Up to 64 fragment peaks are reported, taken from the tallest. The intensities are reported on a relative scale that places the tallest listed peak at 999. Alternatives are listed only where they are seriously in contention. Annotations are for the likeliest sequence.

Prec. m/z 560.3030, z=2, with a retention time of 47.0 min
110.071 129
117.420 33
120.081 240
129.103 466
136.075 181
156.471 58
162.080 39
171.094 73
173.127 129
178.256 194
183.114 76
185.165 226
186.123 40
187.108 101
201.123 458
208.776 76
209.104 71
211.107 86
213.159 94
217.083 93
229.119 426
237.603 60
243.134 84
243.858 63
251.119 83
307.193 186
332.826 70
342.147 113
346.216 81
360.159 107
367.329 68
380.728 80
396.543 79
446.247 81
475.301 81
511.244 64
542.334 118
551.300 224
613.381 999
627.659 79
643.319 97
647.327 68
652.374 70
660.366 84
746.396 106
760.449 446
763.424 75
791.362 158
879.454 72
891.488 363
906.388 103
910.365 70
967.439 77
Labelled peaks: 613.381 [y5], 307.193 [y5^2], 760.449 [y6 +F], 380.728 [y6^2], 891.488 [y7 +M], 446.247 [y7^2], 229.119 [b2 +EV], 360.159 [b3 +M], 211.107 [b2-18], 342.147 [b3-18], 201.123 [a2], 551.300 [p-18^2], 120.081 [imm. F]
Interpretation: EVMFPKNVR - 90%
Chemical formula: C50H82N14O13S
Precursor mass error: +0.7 ppm
Cleavages seen: 3 of 8
Species: Homo sapiens
Observed mass: 1118.591 Da
Residues whose order the peaks leave open: E1-V2, P5-R9

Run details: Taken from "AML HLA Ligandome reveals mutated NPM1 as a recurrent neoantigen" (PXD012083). Origin (species): Homo sapiens. These peptides were analyzed without prior protease digestion. The fragments were produced by HCD.